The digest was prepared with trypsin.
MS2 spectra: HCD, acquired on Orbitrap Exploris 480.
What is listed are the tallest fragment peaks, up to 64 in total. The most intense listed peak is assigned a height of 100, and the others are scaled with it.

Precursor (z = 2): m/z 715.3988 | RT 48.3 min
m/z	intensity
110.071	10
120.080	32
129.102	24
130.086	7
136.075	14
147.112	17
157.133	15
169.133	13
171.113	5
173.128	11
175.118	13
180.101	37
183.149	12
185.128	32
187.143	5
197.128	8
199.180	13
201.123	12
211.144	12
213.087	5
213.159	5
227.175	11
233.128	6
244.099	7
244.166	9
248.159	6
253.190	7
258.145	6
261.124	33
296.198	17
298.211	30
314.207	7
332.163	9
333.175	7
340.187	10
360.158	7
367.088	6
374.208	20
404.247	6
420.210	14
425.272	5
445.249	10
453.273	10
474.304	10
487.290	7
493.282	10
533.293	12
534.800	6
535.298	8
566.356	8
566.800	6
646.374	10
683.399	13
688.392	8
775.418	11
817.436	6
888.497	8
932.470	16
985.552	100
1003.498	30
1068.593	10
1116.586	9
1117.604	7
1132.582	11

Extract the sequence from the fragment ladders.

Precursor (2+) at m/z 715.3988: neutral mass 1428.783 Da.

Series: y; read from: C-terminus; start: water plus a proton (19.018):
y1 147.112: +128.094 = K
y? 333.175: +186.063 = a gap that could be W, or A + D, or E + G
y? 420.210: +87.035 = S
y? 533.293: +113.083 = L/I
y? 646.374: +113.081 = L/I
y? 775.418: +129.044 = E
y? 888.497: +113.079 = L/I
y? 985.552: +97.055 = P
y? 1132.582: +147.030 = M(+15.99)
MH+ exceeds the last y ion by 297.21, corresponding to a stretch of undetermined residues

b series, N-terminal end first, starting from the mass of a proton (1.007):
b2 185.128: +184.121 = a gap that could be A + L/I
b3 298.211: +113.083 = L/I
b4 445.249: +147.038 = M(+15.99)

That gives [184.121]LM[Oxidation]PLELLS[186.063]K; these steps do not settle the rest. L is written for L/I.

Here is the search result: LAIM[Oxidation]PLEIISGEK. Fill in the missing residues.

- LA: calculated 184.121, observed 184.121
- GE: calculated 186.064, observed 186.063
Its calculated mass is 1428.790 Da, and the precursor gives 1428.783.

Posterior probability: 99%
Identified fragments: 129.102 y1-H2O+ | 130.086 y1-NH3+ | 147.112 y1+ | 157.133 a2+ | 185.128 b2+ | 258.145 y2-H2O+ | 296.198 int(IIS-H2O) | 298.211 b3+ | 314.207 int(IIS) | 332.163 int(AIM[Oxidation]) | 333.175 y3+ | 340.187 int(PLE) | 420.210 y4+ | 445.249 b4+ | 453.273 int(PLEI) | 493.282 y9++ | 533.293 y5+ | 534.800 y10-CH4SO++ | 535.298 y10-CH4SO++ 13C | 566.356 int(PLEII) | 566.800 y10++ | 646.374 y6+ | 683.399 precursor-CH4SO++ | 775.418 y7+ | 888.497 y8+ | 985.552 y9+ | 1068.593 y10-CH4SO+ | 1132.582 y10+